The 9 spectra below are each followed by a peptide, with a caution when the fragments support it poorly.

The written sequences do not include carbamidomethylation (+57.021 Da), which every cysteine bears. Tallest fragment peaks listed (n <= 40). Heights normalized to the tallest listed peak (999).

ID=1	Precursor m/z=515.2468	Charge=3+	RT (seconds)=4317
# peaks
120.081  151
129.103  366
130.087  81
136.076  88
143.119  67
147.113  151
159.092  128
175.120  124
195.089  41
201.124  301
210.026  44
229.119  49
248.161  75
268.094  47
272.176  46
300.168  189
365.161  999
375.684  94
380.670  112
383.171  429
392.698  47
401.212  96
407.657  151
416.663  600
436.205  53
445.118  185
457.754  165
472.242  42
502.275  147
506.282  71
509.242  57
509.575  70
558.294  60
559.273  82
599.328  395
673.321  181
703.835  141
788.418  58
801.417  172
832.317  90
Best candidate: HGELELDIPGAQAR, carrying a calcium ion in place of two protons (+37.947 Da) at an undetermined site
P(correct): 40%
Also possible: something else - 60%
Observed mass: 1542.719 Da
What each peak is: 175.120 y1; 195.089 b2; 300.168 y6^2; 407.657 b7-H2O^2; 416.663 b7^2; 502.275 y5; 509.242 precursor-H2O^3; 509.575 precursor-NH3^3; 599.328 y6; 703.835 y13^2; 832.317 b7

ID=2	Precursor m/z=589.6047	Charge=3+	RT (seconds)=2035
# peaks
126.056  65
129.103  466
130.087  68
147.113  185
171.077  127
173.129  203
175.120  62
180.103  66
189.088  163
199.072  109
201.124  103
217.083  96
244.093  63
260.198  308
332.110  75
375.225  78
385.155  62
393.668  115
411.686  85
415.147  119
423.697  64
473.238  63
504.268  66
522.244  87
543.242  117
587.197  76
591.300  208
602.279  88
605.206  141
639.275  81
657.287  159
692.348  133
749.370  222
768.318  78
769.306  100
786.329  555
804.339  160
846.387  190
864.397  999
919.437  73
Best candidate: ESDTKNEVN(deam)GTSEDIK
P(correct): 99%
Chemical formula: C70H115N19O34; Protein match: Luc7-like protein 3 (LUC7L3, O95232); Position in protein: 409-424; Organism: Homo sapiens; Observed mass: 1765.792 Da
What each peak is: 129.103 y1-H2O; 130.087 y1-NH3; 147.113 y1; 189.088 a2; 199.072 b2-H2O; 217.083 b2; 244.093 int NE; 260.198 y2; 332.110 b3; 375.225 y3; 393.668 b7-H2O^2; 415.147 b4-H2O; 423.697 y8-H2O^2; 473.238 int TKNE; 504.268 y4; 543.242 b5-H2O; 591.300 y5; 657.287 b6-H2O; 692.348 y6; 749.370 y7; 786.329 b7-H2O; 804.339 b7; 846.387 y8-H2O; 864.397 y8

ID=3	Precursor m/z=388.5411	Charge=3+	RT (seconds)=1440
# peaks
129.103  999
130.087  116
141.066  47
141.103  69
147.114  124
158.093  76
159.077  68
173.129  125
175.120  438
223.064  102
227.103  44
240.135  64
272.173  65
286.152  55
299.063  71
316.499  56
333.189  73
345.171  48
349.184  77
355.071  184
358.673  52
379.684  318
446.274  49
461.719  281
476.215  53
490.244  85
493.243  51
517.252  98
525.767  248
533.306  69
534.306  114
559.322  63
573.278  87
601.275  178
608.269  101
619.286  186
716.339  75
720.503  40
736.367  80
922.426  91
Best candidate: IKGEKDW(diox)QK
P(correct): 90%
Chemical formula: C51H82N14O17; Protein match: DNA topoisomerase 1 (TOP1, P11387); Position in protein: 435-443; Organism: Homo sapiens; Observed mass: 1162.601 Da
What each peak is: 129.103 y1-H2O; 130.087 y1-NH3; 141.103 b3-H2O^2; 147.114 y1; 461.719 y7^2; 476.215 y3-NH3; 493.243 y3; 517.252 y8-NH3^2; 525.767 y8^2; 608.269 y4; 736.367 y5; 922.426 y7

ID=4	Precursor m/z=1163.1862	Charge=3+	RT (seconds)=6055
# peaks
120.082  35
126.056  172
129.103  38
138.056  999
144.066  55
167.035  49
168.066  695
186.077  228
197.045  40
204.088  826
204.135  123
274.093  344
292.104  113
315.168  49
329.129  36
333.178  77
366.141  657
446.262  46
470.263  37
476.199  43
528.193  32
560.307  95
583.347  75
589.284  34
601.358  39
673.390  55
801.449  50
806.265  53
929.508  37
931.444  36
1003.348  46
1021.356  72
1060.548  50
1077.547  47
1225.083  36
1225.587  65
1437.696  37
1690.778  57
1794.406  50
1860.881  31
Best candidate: DGCSEQESQP(ox)CAFIGIGNSDQEMQQLNLEGK picked at isotope +2
P(correct): 85%
Also possible: something else - 15%
Chemical formula: C140H221N41O57S3; Protein match: Recombining binding protein suppressor of hairless (RBPJ, Q06330); Position in protein: 90-120; Organism: Homo sapiens; Observed mass: 3486.537 Da (M+2 peak)
What each peak is: 120.082 imm. F; 129.103 y1-H2O; 204.135 y2; 315.168 y3-H2O; 333.178 y3; 446.262 y4; 560.307 y5; 673.390 y6; 801.449 y7; 806.265 b7; 929.508 y8; 1003.348 b9-H2O; 1021.356 b9; 1060.548 y9; 1690.778 y15; 1860.881 y17

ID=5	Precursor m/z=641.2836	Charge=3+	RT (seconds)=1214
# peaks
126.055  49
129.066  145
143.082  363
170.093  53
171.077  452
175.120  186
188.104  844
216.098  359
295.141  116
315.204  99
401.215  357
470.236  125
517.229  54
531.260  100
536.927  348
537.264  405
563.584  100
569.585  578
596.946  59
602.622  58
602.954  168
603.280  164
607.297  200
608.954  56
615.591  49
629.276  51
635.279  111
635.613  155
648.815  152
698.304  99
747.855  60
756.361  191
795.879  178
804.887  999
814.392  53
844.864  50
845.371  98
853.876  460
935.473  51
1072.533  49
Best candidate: NTPSQHSHSIQHS(ph)PER
P(correct): 99%
Chemical formula: C75H117N28O30P; Protein match: Bcl-2-associated transcription factor 1 (BCLAF1, Q9NYF8); Position in protein: 256-271; Organism: Homo sapiens; Observed mass: 1920.829 Da
What each peak is: 175.120 y1; 188.104 a2; 216.098 b2; 295.141 b3-H2O; 401.215 y3; 470.236 y4-H3PO4; 517.229 y8^2; 569.585 y14^3; 607.297 y5-H3PO4; 629.276 y10^2; 635.279 precursor-H2O^3; 635.613 precursor-NH3^3; 648.815 y11-H3PO4^2; 756.361 y13-H3PO4^2; 804.887 y14-H3PO4^2; 844.864 y14-H2O^2; 845.371 y14-NH3^2; 853.876 y14^2; 935.473 y8-H3PO4; 1072.533 y9-H3PO4

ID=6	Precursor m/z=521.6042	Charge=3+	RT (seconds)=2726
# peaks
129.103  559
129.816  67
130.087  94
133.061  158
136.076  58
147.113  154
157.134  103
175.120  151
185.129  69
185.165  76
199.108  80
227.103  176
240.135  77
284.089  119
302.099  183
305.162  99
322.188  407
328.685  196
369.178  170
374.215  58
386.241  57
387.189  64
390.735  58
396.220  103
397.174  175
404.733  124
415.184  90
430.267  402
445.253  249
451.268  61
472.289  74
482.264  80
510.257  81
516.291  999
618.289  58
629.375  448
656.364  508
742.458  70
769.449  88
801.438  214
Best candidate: ARQINVSTDDSEVK picked at isotope +1
P(correct): 15%
Also possible: KEERSFEEAIPAR picked at isotope +1 - 10%; something else - 75%
More than one sequence is compatible with the scan.
Observed mass: 1561.791 Da (M+1 peak)
What each peak is, taking the likeliest candidate: 129.103 y1-H2O; 130.087 y1-NH3; 147.113 y1; 397.174 y7^2

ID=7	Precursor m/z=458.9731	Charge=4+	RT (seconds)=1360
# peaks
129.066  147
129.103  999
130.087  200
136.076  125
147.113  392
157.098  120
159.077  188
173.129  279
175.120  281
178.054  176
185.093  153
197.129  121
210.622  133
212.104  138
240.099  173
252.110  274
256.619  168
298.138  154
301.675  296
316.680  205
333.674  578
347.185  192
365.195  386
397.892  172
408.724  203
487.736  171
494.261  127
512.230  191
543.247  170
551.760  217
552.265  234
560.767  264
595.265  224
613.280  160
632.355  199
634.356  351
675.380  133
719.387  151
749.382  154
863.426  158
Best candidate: HNLM(ox)TVEQNN(deam)GSSQKK picked at isotope +1
P(correct): 55%
Also possible: something else - 45%
Observed mass: 1831.863 Da (M+1 peak)
What each peak is: 129.103 y1-H2O; 130.087 y1-NH3; 147.113 y1; 252.110 b2; 256.619 b4^2; 298.138 b5-H2O^2; 347.185 b3-H2O; 365.195 b3; 487.736 y9-NH3^2; 512.230 b4; 551.760 y10-H2O^2; 552.265 y10-H2O^2 isotope; 560.767 y10^2; 595.265 b5-H2O; 613.280 b5; 634.356 y6; 749.382 y7; 863.426 y8

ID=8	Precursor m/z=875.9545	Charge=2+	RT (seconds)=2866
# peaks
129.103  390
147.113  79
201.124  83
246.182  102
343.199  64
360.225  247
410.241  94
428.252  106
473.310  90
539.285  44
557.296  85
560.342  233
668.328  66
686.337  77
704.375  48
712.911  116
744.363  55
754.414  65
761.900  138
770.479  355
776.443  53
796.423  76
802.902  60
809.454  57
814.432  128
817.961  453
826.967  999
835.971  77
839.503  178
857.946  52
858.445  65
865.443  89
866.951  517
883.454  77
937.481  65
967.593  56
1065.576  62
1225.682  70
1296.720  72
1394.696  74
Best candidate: EVKAEEKS(ph)PISINVK
P(correct): 99%
Chemical formula: C73H128N19O28P; Protein match: Cyclin-L1 (CCNL1, Q9UK58); Position in protein: 345-359; Organism: Homo sapiens; Observed mass: 1749.894 Da
What each peak is: 129.103 y1-H2O; 147.113 y1; 201.124 a2; 246.182 y2; 343.199 y3-NH3; 360.225 y3; 410.241 b4-H2O; 428.252 b4; 473.310 y4; 539.285 b5-H2O; 557.296 b5; 560.342 y5; 668.328 b6-H2O; 686.337 b6; 704.375 b13-H3PO4^2; 712.911 y13-H3PO4^2; 744.363 b13-H2O^2; 761.900 y13^2; 770.479 y7; 796.423 b7-H2O; 802.902 b14^2; 814.432 b7; 826.967 precursor-H3PO4^2; 839.503 y8-H3PO4; 866.951 precursor-H2O^2; 883.454 b8-H3PO4; 937.481 y8; 967.593 y9-H3PO4; 1065.576 y9; 1225.682 y11-H3PO4; 1296.720 y12-H3PO4; 1394.696 y12

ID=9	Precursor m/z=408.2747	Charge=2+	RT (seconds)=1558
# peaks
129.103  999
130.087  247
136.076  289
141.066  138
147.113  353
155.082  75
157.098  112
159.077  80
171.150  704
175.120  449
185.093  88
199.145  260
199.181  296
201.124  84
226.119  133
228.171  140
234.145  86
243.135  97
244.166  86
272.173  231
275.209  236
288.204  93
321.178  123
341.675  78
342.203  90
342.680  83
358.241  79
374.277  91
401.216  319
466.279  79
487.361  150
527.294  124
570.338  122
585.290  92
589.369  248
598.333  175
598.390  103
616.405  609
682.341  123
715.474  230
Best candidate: VVEIVKK picked at isotope +1
P(correct): 98%
Chemical formula: C38H71N9O10; Observed mass: 814.535 Da (M+1 peak)
What each peak is: 129.103 y1-H2O; 130.087 y1-NH3; 147.113 y1; 171.150 a2; 199.145 b2; 275.209 y2; 342.203 int VEI; 358.241 y6^2; 374.277 y3; 487.361 y4; 598.390 y5-H2O; 616.405 y5; 715.474 y6

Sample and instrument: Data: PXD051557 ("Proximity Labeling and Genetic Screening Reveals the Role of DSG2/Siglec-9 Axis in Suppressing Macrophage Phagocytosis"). Derived from Homo sapiens. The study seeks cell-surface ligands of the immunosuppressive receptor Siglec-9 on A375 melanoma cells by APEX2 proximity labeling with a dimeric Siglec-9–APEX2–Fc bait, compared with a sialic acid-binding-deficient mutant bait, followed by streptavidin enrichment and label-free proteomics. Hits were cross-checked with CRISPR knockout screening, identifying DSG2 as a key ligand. Conditions of this sample: strain: A375 melanoma cell line; material: cells; extract: streptavidin enrichment of biotinylated proteins. Cleaved with trypsin. Spectra were recorded on Q Exactive using HCD fragmentation.